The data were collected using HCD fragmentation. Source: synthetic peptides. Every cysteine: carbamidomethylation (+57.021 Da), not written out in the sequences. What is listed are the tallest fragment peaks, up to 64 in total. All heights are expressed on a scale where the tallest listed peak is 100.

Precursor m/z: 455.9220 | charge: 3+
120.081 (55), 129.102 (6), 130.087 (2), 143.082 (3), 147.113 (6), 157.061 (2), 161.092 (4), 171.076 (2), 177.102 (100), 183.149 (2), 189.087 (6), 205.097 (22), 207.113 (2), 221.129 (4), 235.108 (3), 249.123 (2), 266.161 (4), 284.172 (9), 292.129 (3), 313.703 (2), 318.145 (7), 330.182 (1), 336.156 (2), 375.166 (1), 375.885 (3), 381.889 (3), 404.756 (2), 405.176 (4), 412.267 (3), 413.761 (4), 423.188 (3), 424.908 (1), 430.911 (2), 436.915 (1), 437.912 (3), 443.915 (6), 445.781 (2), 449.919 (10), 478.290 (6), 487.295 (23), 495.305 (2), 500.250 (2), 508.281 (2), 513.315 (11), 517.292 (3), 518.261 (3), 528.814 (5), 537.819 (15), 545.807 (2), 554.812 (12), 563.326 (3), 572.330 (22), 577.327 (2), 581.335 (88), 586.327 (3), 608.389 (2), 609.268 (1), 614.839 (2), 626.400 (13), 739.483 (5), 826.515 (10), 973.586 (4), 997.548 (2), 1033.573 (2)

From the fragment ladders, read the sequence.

The precursor has m/z 455.9220 and charge 3+, which gives a neutral mass of 1364.744 Da.

y series from the C-terminal end, starting value H2O + H+ (19.018):
y1 147.113: +128.095 = K
y2 284.172: +137.059 = H
y3 412.267: +128.095 = K
y4 513.315: +101.048 = T
y5 626.400: +113.085 = L/I
y6 739.483: +113.083 = L/I
y7 826.515: +87.032 = S
y8 973.586: +147.071 = F
Last y ion to MH+: 392.17 = an open gap

b ions in order from the N-terminus, measured from a proton (1.007):
b2 205.097: +204.090 = a gap that fits F + G (order open)
b3 292.129: +87.032 = S

Across the two ladders, b 292.129 to the complement of y 973.586: 101.04 = T

Partial sequence: [204.090 Da]STFSLLTKHK. L = Leu or Ile.

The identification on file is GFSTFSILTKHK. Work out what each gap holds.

- GF: calculated 204.090, observed 204.090
The peptide's calculated mass is 1364.745 Da.

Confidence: very high
Peak assignments: 177.102 [a2] | 581.335 [y10^2+] | 120.081 [imm F] | 487.295 [y8^2+] | 205.097 [b2] | 572.330 [y10-H2O^2+] | 537.819 [y9^2+] | 626.400 [y5] | 513.315 [y4] | 826.515 [y7] | 449.919 [precursor-H2O^3+] | 284.172 [y2] | 318.145 [int FST-H2O] | 478.290 [y8-H2O^2+] | 129.102 [y1-H2O] | 189.087 [int ST] | 147.113 [y1] | 528.814 [y9-H2O^2+] | 739.483 [y6] | 413.761 [y7^2+] | 973.586 [y8] | 266.161 [y2-H2O] | 161.092 [int ST-CO] | 221.129 [int TF-CO] | 423.188 [int STFS] | 292.129 [b3] | 412.267 [y3] | 235.108 [int FS] | 130.087 [y1-NH3] | 608.389 [y5-H2O] | 336.156 [int FST] | 495.305 [y4-H2O] | 249.123 [int TF] | 313.703 [y5^2+] | 404.756 [y7-H2O^2+] | 207.113 [int FS-CO] | 171.076 [int ST-H2O] | 436.915 [y11^3+] | 375.166 [b4-H2O] | 609.268 [b6-H2O]